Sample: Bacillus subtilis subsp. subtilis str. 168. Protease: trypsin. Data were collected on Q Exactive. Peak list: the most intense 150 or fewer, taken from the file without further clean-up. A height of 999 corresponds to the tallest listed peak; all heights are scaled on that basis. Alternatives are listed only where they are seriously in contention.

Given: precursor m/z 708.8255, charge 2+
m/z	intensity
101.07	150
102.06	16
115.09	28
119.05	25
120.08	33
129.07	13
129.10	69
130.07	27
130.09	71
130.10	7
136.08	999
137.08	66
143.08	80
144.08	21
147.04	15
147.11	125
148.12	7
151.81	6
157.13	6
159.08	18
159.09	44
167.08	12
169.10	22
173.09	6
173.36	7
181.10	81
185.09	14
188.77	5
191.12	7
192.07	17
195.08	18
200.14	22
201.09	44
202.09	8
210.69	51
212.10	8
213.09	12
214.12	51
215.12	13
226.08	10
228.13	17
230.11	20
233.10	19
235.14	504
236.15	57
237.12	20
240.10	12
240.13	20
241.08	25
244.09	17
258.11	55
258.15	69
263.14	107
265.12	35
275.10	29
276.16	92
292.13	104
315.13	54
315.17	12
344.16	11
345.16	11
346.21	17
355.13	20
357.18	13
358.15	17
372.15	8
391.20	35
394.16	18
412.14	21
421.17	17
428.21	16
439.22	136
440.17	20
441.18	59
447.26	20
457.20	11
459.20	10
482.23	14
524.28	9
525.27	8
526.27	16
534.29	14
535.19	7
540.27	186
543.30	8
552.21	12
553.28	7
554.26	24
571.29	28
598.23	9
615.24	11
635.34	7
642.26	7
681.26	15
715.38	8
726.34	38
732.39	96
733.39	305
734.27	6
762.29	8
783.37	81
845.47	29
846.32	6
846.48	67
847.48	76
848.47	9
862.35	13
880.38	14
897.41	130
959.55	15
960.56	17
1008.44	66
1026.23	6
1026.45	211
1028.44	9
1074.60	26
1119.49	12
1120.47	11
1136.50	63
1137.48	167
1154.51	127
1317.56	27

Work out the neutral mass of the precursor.
1415.636 Da. Working: subtract the proton mass 1.00728 from the m/z, then multiply by 2.

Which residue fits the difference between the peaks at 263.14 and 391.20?
The gap amounts to 128.06; the matching residue is glutamine (Q) at residue mass 128.06.

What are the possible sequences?
VYQENGWTYEK (very strong, 99%)

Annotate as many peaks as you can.
101.07 immonium Q, 102.06 immonium E, 129.10 y1-H2O, 130.09 y1-NH3, 130.10 y1-H2O iso1, 136.08 immonium Y, 137.08 immonium Y iso1, 147.11 y1, 148.12 y1 iso1, 159.09 immonium W, 226.08 internal EN-H2O, 230.11 internal QE-CO, 235.14 a2, 236.15 a2 iso1, 237.12 internal TY-CO, 240.10 internal QE-H2O, 244.09 internal EN, 258.11 internal QE, 258.15 y2-H2O, 263.14 b2, 265.12 internal TY, 276.16 y2, 292.13 internal YQ, 345.16 internal GWT, 372.15 internal QEN, 391.20 b3, 394.16 internal TYE, 421.17 internal YQE, 439.22 y3, 459.20 internal NGWT, 540.27 y4, 726.34 y5, 783.37 y6, 880.38 y7-NH3, 897.41 y7, 1008.44 y8-H2O, 1026.45 y8, 1136.50 y9-H2O, 1137.48 y9-NH3, 1154.51 y9, 1317.56 y10

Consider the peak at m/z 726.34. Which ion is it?
The annotation at m/z 726.34 is y5, which stands for the last 5 residues (WTYEK), charge 1+.

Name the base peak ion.
At m/z 136.08 the ion is immonium Y, which denotes the immonium ion of tyrosine.

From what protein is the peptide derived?
Uncharacterized protein YitL (yitL, O06747), residues 287 to 297.